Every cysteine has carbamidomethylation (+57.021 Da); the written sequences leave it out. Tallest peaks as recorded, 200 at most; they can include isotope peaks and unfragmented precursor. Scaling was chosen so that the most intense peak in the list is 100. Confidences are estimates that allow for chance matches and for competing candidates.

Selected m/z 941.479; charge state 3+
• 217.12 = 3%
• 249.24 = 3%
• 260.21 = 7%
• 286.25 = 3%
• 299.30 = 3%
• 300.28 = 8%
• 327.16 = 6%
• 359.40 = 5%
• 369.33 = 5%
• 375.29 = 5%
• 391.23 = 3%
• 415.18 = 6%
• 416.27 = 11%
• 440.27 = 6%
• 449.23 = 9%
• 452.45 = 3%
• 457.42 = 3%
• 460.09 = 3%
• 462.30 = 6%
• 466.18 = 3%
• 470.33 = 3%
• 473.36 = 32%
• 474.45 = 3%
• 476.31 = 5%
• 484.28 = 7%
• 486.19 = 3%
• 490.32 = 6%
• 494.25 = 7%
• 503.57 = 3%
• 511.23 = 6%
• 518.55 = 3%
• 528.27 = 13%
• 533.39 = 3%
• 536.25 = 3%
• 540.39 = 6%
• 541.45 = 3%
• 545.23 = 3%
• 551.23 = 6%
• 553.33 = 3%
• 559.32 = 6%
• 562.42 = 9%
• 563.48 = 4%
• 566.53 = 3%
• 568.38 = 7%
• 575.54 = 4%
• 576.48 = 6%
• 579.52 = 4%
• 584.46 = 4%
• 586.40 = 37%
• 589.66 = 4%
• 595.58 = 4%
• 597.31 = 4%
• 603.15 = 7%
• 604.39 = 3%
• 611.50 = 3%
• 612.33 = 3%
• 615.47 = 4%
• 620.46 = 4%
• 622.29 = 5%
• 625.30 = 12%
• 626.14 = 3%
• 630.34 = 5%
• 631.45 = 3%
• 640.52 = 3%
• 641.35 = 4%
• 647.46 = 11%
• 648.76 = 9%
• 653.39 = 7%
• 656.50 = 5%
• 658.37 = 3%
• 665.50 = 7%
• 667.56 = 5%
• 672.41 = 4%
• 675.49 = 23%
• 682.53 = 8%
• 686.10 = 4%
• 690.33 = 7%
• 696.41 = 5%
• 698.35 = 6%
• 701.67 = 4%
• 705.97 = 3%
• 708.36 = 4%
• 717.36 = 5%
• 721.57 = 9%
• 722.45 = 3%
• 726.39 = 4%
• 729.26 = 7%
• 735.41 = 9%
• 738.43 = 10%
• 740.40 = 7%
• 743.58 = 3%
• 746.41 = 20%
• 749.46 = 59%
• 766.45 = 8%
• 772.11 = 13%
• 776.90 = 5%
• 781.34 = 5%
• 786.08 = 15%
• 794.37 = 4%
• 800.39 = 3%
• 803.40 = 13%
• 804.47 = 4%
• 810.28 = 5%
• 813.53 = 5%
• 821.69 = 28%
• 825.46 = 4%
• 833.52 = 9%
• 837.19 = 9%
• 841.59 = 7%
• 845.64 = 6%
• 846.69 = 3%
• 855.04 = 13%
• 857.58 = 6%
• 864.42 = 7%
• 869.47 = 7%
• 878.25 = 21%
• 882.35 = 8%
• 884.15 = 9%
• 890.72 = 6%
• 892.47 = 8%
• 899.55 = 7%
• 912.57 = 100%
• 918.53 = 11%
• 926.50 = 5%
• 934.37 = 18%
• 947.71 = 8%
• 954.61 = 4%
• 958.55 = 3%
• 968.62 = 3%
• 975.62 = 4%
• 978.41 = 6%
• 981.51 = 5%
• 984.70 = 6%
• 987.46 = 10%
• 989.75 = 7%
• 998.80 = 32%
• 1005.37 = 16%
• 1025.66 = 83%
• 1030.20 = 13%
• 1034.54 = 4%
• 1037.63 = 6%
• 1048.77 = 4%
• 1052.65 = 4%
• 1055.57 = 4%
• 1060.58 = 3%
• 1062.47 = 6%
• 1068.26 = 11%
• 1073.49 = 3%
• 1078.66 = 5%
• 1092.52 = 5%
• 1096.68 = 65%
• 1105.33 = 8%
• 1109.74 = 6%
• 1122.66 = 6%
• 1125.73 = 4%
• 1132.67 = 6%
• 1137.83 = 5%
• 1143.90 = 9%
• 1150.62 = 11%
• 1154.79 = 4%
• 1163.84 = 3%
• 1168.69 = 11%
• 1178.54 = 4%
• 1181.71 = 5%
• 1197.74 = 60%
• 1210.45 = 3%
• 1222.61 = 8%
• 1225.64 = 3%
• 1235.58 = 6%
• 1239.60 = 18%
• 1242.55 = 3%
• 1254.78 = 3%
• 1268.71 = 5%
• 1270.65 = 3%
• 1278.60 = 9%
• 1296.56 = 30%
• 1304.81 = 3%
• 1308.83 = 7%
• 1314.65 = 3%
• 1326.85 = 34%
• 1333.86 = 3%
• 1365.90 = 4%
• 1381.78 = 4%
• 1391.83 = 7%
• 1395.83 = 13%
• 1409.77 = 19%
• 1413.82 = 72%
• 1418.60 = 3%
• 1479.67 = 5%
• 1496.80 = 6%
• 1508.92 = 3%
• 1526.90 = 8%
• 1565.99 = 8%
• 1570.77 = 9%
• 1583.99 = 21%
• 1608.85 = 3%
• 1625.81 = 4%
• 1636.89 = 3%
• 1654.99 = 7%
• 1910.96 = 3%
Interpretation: DGKNLFAGDSYAGLSETALYYIGGVIK
Chance of being right: 99%
Mods: none; Chemical formula: C129H196N30O41; Calculated mass: 2821.4174 Da; Matched intensity: 50%; Cleavages seen: 23 of 26; Observed mass: 2821.415 Da
Peaks accounted for:
y2+	260.21
y3+	359.40
b4+	415.18
y4+	416.27
y5+	473.36
y5+ iso1	474.45
b5+	528.27
y6+	586.40
a6+	647.46
b13++	648.76
b6-NH3+	658.37
b6+	675.49
b7+	746.41
y7+	749.46
b8+	803.40
b8+ iso1	804.47
b17-H2O++	855.04
y25+++	884.15
y8+	912.57
b9+	918.53
b10-H2O+	987.46
b10+	1005.37
y9+	1025.66
y20-H2O++	1030.20
y10+	1096.68
b11-H2O+	1150.62
b11+	1168.69
y11+	1197.74
b12-NH3+	1222.61
b12+	1239.60
b13-H2O+	1278.60
b13+	1296.56
y12+	1326.85
y13-H2O+	1395.83
b14+	1409.77
y13+	1413.82
b15+	1496.80
y14+	1526.90
y15+	1583.99
b16+	1625.81
y16+	1654.99
b19+	1910.96

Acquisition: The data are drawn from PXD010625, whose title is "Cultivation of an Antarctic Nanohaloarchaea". Sample details: run type: fraction series; organism: Candidatus Nanohaloarchaeum antarcticus with Halorubrum lacusprofundi (enrichment co-culture); material: cells (whole cell protein extract); extract: SDS-PAGE gel slice, in-gel trypsin digest; fraction: gel slice 52-95 kDa. Digested with trypsin. Spectra from Orbitrap Fusion Lumos. Fragment tolerance: 0.5 m/z.